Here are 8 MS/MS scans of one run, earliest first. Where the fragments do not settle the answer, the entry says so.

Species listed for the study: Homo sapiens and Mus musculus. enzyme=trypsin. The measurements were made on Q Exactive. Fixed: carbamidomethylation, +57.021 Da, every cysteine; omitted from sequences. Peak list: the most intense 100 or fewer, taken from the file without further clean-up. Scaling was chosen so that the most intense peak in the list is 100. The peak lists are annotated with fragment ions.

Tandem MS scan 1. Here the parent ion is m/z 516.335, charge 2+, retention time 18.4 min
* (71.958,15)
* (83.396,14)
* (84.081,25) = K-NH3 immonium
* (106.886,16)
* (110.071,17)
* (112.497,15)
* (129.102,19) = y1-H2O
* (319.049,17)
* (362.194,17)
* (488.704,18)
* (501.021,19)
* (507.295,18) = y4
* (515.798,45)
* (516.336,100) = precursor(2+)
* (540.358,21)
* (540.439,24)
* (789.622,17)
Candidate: K(ac)LKINVFK
ID confidence: toss-up
Also possible: KLK(ac)INVFK [long shot]
The fragments leave the site open.

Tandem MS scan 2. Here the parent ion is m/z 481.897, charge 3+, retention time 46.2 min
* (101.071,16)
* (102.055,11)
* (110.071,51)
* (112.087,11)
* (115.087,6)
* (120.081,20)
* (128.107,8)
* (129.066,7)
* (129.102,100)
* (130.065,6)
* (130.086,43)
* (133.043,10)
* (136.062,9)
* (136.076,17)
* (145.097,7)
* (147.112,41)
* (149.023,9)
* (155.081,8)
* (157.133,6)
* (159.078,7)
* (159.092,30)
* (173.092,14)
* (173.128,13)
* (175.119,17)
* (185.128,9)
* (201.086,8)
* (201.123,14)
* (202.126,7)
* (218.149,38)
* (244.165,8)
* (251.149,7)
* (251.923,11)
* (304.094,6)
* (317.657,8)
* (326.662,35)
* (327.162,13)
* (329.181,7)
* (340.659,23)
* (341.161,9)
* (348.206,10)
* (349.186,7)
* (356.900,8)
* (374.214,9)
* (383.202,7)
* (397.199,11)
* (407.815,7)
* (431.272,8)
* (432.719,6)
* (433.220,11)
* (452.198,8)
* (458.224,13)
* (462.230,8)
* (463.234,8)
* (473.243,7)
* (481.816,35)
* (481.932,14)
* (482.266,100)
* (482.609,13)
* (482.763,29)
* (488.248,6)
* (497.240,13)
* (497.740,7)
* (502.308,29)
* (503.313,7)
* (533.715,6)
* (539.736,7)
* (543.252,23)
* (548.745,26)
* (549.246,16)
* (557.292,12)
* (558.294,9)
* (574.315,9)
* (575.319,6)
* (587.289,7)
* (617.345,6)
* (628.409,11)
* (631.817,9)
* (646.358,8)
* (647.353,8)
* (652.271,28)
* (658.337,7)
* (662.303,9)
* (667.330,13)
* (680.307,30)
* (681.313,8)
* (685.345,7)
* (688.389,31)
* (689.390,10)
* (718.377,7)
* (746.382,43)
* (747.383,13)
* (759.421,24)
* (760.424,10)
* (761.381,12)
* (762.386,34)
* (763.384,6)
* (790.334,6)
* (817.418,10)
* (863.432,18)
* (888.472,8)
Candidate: unknown
A peptide near this m/z would explain some peaks: KAEEVQAWAQRK (3+), giving y1 147.11, b3 329.18, y3 431.27, b4 458.22, y4 502.31, b5 557.29, y5 688.39, y6 759.42

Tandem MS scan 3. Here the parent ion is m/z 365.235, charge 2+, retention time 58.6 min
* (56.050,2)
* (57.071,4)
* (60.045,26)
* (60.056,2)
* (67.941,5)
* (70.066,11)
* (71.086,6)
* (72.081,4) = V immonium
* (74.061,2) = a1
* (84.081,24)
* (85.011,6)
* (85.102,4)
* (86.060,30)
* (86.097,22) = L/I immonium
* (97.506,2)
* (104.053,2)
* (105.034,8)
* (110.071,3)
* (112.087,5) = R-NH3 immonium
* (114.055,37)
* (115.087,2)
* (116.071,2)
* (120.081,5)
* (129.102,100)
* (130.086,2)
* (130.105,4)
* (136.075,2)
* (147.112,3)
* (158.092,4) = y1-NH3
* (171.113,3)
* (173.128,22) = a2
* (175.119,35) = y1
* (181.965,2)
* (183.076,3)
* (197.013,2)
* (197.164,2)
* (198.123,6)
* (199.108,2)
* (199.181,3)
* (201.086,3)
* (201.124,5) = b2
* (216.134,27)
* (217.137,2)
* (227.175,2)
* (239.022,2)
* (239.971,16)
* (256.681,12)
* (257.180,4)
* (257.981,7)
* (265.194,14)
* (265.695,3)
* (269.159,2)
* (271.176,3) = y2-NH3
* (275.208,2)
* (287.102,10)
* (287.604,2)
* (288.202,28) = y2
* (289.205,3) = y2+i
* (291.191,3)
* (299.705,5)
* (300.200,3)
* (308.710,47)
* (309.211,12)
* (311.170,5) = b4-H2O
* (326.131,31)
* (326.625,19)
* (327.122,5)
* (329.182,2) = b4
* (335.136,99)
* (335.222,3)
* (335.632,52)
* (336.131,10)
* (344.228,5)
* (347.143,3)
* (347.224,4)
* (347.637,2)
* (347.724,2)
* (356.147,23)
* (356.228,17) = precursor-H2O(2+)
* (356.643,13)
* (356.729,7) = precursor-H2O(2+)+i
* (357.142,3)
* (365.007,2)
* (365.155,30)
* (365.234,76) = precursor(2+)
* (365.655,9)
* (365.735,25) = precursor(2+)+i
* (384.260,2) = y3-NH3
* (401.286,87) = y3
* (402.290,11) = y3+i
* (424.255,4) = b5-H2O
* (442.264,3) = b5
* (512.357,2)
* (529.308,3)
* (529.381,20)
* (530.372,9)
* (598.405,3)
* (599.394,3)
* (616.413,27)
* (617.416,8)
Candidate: TVGALLR
ID confidence: long shot

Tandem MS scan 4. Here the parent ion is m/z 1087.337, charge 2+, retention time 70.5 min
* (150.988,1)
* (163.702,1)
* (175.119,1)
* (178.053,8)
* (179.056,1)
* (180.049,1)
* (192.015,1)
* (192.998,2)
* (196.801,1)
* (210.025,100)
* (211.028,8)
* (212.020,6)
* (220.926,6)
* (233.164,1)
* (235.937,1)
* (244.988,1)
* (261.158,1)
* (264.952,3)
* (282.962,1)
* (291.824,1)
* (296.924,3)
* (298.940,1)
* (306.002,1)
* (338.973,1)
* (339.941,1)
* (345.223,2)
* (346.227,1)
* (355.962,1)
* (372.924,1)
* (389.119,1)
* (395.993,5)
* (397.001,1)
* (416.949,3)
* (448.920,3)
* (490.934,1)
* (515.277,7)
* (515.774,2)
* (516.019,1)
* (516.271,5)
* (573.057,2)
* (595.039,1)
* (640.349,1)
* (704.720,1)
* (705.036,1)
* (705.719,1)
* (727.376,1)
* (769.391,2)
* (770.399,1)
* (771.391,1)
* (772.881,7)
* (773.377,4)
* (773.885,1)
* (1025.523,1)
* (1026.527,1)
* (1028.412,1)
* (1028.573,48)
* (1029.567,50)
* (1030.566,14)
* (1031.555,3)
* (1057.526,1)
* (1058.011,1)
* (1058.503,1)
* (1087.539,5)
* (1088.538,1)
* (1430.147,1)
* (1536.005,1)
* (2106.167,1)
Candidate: none found

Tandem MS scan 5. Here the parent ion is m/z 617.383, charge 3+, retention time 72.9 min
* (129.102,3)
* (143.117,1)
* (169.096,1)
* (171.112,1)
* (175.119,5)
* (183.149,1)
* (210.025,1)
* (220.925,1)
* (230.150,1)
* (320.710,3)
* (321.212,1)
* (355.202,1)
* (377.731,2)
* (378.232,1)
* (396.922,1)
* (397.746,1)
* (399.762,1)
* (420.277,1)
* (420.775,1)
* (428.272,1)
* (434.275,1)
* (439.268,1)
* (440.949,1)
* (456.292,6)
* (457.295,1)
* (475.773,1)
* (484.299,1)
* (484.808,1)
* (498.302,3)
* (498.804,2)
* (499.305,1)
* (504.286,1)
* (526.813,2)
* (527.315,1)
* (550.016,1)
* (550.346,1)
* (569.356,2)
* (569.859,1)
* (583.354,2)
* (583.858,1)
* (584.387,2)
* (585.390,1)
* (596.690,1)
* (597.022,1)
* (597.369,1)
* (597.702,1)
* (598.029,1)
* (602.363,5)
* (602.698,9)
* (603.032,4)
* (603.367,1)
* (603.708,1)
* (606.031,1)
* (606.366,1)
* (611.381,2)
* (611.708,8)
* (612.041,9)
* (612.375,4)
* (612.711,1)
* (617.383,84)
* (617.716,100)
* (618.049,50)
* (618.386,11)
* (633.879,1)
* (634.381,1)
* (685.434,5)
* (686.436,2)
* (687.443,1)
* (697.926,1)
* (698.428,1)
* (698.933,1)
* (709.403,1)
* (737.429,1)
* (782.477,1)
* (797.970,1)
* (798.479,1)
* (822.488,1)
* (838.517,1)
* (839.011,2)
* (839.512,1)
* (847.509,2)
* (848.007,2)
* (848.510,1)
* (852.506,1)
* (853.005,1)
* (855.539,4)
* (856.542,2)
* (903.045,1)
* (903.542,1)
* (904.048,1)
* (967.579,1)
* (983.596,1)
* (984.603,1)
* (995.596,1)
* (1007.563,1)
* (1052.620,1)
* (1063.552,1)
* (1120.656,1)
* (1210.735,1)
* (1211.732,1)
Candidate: unidentified

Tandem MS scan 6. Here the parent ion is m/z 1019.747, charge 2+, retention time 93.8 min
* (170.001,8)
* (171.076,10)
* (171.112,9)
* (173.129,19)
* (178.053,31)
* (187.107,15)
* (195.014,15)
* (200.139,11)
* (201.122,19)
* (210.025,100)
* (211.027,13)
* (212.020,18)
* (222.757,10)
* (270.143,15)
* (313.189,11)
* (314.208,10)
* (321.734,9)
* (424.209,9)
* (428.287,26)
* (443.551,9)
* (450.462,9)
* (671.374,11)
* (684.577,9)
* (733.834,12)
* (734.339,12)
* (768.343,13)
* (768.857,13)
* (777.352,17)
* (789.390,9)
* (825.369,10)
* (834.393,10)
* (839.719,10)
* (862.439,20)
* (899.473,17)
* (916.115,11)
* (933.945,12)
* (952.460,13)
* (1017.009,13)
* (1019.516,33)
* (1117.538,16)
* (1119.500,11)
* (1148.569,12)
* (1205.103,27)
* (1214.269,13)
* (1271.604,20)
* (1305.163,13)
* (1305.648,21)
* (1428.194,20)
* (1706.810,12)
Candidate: no reliable match

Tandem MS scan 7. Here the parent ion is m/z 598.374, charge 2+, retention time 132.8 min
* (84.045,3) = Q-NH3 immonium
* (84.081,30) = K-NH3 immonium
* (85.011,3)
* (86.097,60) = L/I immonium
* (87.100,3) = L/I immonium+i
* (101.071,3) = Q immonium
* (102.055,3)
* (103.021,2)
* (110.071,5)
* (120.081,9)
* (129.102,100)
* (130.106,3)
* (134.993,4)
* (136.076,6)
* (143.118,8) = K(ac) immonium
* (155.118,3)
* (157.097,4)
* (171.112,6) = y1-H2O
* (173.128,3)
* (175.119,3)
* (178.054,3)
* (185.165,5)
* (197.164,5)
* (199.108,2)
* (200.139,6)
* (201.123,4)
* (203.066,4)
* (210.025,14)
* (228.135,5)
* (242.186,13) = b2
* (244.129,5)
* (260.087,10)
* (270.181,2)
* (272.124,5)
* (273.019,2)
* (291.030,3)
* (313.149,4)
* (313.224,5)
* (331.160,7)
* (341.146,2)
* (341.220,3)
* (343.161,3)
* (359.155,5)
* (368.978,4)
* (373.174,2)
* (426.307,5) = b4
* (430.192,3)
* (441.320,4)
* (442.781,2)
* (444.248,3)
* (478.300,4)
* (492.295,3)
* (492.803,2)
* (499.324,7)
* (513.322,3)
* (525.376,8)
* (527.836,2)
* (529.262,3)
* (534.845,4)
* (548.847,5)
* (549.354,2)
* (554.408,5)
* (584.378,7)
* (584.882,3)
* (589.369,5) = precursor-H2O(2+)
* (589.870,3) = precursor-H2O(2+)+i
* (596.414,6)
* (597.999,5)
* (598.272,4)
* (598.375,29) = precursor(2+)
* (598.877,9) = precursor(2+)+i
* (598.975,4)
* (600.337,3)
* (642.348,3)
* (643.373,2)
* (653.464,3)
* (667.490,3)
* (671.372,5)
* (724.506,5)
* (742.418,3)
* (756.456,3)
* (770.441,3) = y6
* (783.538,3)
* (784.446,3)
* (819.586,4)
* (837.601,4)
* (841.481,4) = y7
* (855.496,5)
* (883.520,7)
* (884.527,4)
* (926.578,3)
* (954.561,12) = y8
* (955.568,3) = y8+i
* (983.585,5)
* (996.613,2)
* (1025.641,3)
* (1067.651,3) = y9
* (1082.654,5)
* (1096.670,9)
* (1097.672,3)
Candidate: KLIAQKPDLK(ac)
ID confidence: toss-up

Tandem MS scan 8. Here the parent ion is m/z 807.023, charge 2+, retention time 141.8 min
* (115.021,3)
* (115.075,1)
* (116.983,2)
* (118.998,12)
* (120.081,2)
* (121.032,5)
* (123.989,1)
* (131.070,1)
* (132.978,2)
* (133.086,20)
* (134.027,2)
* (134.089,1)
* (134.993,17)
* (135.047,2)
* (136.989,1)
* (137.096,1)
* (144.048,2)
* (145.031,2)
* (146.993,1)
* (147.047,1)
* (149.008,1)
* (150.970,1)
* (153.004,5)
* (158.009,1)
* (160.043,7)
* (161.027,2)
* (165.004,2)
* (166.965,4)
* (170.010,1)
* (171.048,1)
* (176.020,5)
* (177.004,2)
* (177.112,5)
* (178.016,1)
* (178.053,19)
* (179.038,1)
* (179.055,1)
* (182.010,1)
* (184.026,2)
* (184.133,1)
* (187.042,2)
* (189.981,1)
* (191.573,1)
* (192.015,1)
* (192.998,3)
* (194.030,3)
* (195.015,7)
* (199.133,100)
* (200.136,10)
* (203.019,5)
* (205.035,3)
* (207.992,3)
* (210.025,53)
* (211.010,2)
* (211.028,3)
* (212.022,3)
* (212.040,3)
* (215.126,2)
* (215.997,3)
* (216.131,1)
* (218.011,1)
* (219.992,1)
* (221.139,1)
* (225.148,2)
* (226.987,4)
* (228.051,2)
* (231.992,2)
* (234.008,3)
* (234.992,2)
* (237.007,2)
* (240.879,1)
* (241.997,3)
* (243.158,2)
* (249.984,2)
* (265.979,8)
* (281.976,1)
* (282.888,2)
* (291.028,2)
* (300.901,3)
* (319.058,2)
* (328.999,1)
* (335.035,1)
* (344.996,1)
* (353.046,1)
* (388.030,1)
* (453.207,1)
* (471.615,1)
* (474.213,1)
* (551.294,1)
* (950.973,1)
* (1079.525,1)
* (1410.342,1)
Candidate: no confident match